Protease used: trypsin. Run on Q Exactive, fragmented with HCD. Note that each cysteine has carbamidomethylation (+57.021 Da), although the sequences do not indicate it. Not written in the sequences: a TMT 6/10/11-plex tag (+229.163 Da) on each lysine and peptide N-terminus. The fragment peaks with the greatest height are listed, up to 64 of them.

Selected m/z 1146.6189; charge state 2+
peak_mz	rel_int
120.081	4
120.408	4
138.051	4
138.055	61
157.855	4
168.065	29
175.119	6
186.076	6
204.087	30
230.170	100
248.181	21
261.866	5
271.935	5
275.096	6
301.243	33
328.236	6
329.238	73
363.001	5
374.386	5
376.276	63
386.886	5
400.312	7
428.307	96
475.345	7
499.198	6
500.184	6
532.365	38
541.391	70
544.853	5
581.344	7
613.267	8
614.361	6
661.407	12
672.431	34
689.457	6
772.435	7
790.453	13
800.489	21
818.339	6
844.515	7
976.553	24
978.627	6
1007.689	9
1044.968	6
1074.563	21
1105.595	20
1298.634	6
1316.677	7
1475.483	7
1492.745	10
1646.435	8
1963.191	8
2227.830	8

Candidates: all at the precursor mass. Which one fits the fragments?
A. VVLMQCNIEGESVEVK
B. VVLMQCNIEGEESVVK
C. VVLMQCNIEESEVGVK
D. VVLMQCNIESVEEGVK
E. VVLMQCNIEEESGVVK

Candidate D. Matching b and y ions: 12 for A, 12 for B, 13 for C, 15 for D and 12 for E.

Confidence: secure, 99%
Marked peaks: 230.170 is intact tag, 301.243 is a1, 329.238 is b1, 376.276 is y1, 400.312 is a2, 428.307 is b2, 475.345 is y2, 532.365 is y3, 541.391 is b3, 661.407 is y4, 672.431 is b4, 772.435 is y5-H2O, 790.453 is y5, 800.489 is b5, 976.553 is y7, 1074.563 is b7, 1105.595 is y8, 1316.677 is b9, 1492.745 is y11